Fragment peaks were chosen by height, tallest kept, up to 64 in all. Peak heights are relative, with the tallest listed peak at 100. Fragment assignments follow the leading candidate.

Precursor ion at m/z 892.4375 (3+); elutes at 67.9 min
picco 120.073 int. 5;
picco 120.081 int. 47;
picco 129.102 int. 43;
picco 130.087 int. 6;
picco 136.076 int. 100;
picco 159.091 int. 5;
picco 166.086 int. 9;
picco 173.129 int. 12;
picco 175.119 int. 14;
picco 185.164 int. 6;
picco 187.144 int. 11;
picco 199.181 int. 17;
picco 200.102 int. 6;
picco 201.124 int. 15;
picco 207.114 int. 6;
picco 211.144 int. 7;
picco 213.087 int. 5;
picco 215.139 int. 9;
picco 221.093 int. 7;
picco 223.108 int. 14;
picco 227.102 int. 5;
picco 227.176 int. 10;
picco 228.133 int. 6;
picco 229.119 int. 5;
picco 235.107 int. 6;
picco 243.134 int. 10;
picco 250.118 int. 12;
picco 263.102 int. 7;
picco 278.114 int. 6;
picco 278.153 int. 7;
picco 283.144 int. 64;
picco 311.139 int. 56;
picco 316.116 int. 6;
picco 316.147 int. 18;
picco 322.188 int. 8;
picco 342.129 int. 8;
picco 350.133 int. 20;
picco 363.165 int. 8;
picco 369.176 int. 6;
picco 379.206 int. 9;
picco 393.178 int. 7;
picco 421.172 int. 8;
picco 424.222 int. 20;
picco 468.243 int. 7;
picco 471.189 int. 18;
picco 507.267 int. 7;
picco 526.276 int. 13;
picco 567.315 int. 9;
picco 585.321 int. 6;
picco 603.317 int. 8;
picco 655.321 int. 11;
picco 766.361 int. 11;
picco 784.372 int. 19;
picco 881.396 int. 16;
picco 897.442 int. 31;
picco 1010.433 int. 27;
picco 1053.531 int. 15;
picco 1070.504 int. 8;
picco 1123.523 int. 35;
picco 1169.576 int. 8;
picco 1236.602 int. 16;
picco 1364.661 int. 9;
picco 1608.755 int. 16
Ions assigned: 175.119 y1+ | 322.188 y2+ | 379.206 y3+ | 526.276 y4+ | 655.321 y5+ | 784.372 y6+ | 897.442 y7+ | 1053.531 y9+ | 1608.755 y14+ | 311.139 b2+ | 424.222 b3+ | 766.361 y6-H2O+ | 1364.661 y12-H2O+ | 283.144 a2+ | 199.181 int. LI-CO | 215.139 int. IE-CO | 227.102 int. PE | 227.176 int. LI | 243.134 int. IE | 342.129 int. PED | 120.081 imm(F) | 136.076 imm(Y)
Proposed sequence: YFLIEEGSKPEDVDGVLEEFGFR - 0.99
Modifications: none
Theoretical neutral mass: 2674.2803 Da
Mass error: +3.9 ppm
Bond coverage: 11 of 22
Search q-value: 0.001
Neutral mass: 2674.291 Da
Peptide ends: one end was not made by the enzyme
Order taken from the database: Y1-F2, I4-K9, P10-D14, G15-V16

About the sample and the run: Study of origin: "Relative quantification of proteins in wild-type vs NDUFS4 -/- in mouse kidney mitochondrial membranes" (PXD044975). Species of origin: Mus musculus. Sample conditions: material: kidney mitochondrial membranes; genotype: wild type; health: healthy; time: age 4-5 weeks. Protease used: trypsin. Acquired on Q Exactive HF with HCD.